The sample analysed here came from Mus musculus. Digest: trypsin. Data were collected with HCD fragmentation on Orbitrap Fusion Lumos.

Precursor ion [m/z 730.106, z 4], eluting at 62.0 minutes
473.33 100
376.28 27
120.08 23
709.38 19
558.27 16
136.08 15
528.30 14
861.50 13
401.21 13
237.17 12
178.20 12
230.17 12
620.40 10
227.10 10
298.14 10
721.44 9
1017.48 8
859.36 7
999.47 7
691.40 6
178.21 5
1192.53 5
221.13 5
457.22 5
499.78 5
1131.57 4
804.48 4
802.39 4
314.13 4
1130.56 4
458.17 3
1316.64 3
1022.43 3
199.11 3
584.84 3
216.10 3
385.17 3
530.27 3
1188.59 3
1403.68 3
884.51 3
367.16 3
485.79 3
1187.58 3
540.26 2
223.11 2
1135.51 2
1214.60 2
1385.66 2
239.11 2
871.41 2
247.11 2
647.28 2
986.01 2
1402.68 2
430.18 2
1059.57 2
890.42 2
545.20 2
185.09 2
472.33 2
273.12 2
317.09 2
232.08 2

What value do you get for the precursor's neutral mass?
By the relation M = (m/z − 1.00728) × 4, M is 2916.395 Da.

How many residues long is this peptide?
Number of residues: 24.

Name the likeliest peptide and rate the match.
ATFHTPFSQLGQSPEAC[+57.0215]SSYTFPK[+229.1629], confident, 99%

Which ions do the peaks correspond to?
120.08,imm. F
136.08,imm. Y
185.09,int. SP
199.11,int. TP
216.10,int. SQ
227.10,int. PE
230.17,whole tag
232.08,int. AC[+57.0215]
237.17,y2++
239.11,int. HT
273.12,int. GQS
298.14,int. PEA
314.13,int. SPE
376.28,y1
385.17,int. SPEA
457.22,b4
458.17,int. PEAC[+57.0215]
473.33,y2
530.27,a5
540.26,b5-H2O
545.20,int. PEAC[+57.0215]S
558.27,b5
620.40,y3
721.44,y4
802.39,b7
871.41,b8-H2O
884.51,y5
999.47,b9-H2O
1017.48,b9
1130.56,b10
1131.57,b10 isotope
1187.58,b11
1188.59,b11 isotope
1385.66,b13-NH3
1402.68,b13
1403.68,b13 isotope